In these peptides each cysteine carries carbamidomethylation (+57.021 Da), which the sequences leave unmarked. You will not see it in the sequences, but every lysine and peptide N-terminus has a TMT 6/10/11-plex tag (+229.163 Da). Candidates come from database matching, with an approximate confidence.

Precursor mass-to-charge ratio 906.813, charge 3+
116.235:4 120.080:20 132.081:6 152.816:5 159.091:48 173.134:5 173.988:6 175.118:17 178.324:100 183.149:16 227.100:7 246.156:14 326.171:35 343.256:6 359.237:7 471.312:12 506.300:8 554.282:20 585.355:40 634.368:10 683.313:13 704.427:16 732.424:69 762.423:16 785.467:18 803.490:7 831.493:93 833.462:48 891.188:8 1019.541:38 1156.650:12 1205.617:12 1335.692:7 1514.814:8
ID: LQNFVPIDLDEWWAQQFLAR, 0.99
Modified residues: only the fixed ones | Formula: C126[13C]4H189N30[15N]O33 | Share of listed intensity explained: 71% | Backbone bonds with an ion: 14 of 19 | Protein match: MAPK regulated corepressor interacting protein 2 (MCRIP2, Q9BUT9) | Residues: 136-155 | Taxon: Homo sapiens | Observed mass: 2717.417 Da | Stretches of unproven order: P6-D8, L9-E11, Q16-F17
What each peak is:
b5: 831.493
b4: 732.424
W immonium: 159.091
y7: 833.462
b3: 585.355
y8: 1019.541
int PID: 326.171
F immonium: 120.080
int PIDLD: 554.282
y1: 175.118
y6: 762.423
a4: 704.427
y2: 246.156
b8: 1156.650
y9: 1205.617
b2: 471.312
y5: 634.368
y3: 359.237
b1: 343.256

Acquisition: Biological source: Homo sapiens. Conditions of this sample: material: cultured cells. Digest: trypsin. Acquired on Orbitrap Fusion Lumos with HCD.